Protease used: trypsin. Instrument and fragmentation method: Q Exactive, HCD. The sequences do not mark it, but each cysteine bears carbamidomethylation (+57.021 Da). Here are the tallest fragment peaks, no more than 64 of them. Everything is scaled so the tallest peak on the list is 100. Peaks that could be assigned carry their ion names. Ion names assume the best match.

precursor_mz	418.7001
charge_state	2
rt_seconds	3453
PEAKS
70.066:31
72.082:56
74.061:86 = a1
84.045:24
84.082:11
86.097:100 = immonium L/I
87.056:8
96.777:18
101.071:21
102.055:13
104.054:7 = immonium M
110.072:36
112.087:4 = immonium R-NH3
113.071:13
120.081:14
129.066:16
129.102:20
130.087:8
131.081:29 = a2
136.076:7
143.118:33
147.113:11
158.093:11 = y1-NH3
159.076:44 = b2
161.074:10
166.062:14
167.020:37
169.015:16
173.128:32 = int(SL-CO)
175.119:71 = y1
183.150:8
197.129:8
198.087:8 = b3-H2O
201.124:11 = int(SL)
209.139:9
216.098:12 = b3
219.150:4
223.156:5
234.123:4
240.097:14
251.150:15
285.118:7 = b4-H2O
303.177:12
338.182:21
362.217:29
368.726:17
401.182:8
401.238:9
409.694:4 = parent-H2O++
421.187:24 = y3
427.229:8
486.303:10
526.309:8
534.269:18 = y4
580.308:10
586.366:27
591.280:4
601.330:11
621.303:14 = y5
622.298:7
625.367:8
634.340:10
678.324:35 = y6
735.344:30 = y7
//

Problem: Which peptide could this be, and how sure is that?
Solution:
* TGGSLMDR, very strong

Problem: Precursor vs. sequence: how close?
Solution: Error in ppm: -0.2 (calculated m/z 418.7002).

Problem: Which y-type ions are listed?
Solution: y1, y3, y4, y5, y6 and y7.

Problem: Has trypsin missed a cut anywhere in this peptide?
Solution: No site was missed.